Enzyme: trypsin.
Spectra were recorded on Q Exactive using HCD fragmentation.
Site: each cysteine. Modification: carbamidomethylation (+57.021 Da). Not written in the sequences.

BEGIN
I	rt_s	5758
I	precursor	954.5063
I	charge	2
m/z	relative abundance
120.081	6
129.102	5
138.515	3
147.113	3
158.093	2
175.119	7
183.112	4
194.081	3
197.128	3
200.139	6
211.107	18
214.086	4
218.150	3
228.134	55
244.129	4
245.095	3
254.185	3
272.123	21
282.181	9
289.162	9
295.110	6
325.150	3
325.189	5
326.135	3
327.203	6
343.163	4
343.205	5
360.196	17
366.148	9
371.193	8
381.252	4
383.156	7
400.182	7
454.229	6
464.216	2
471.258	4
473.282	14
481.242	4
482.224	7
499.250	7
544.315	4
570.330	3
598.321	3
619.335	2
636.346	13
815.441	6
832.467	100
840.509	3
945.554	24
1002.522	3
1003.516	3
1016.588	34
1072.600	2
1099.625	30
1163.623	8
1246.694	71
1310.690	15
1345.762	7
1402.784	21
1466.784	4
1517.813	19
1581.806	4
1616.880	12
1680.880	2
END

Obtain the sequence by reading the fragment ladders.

Converting the precursor at m/z 954.5063 (2+) to neutral mass gives 1906.998 Da.

y-ion ladder, read starting at the C-terminus, from H2O plus a proton (19.018):
y1 175.119: +156.101 = R
y? 289.162: +114.043 = maybe N, or G + G
y? 360.196: +71.034 = A
y? 473.282: +113.086 = L/I
y? 636.346: +163.064 = Y
y? 832.467: +196.121 = a gap consistent with P + V
y? 945.554: +113.087 = L/I
y? 1016.588: +71.034 = A
y? 1163.623: +147.035 = M(+15.99)
y? 1310.690: +147.067 = F
y? 1466.784: +156.094 = a gap consistent with R, or G + V
y? 1581.806: +115.022 = maybe D
y? 1680.880: +99.074 = V
Remainder from the last y ion to MH+: 227.13 = a gap consistent with A + R, or L/I + N, or Q + V

The b ions, taken from the N-terminus, build up from a proton (1.007):
b2 228.134: +227.127 = a gap consistent with A + R, or L/I + N, or Q + V
b3 327.203: +99.069 = V
b5 499.250: +172.047 = a gap consistent with D + G
b6 598.321: +99.071 = V

Given the precursor mass, the b ion at 499.250 and the y ion at 1466.784 break bonds that are 57.02 apart: G

Combined: <227.127>V<115.022>GVFM[Oxidation]AL<196.121>YLA<114.043>R. These steps give only the mass of each gap. Leu and Ile weigh the same, so both are written L.

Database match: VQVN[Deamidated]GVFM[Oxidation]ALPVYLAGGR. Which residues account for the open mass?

227.127: VQ, 227.127 by calculation
115.022: N[Deamidated], 115.027 by calculation
196.121: PV, 196.121 by calculation
114.043: GG, 114.043 by calculation
Whole peptide: calculated 1906.998 Da, measured 1906.998.

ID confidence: confident
Fragment matches: y_1 at 175.119; y_3 at 289.162; y_4 at 360.196; y_5 at 473.282; y_6 at 636.346; y_8 at 832.467; y_9 at 945.554; y_10 at 1016.588; y_11 at 1163.623; y_12 at 1310.690; y_14 at 1466.784; y_15 at 1581.806; y_16 at 1680.880; b_2 at 228.134; b_3 at 327.203; b_5 at 499.250; b_6 at 598.321; y_1-NH3 at 158.093; y_8-NH3 at 815.441; y_11-CH4SO at 1099.625; y_12-CH4SO at 1246.694; y_13-CH4SO at 1345.762; y_14-CH4SO at 1402.784; y_15-CH4SO at 1517.813; y_16-CH4SO at 1616.880; b_2-NH3 at 211.107; b_5-H2O at 481.242; b_5-NH3 at 482.224; a_2 at 200.139; a_5 at 471.258; int. PV at 197.128; int. VN[Deamidated]G at 272.123; int. ALP at 282.181; int. FM[Oxidation] at 295.110; int. QVN[Deamidated] at 343.163; int. FM[Oxidation]A at 366.148; int. VN[Deamidated]GV at 371.193; int. ALPV at 381.252; int. QVN[Deamidated]G at 400.182; int. PVYLA at 544.315; immonium F at 120.081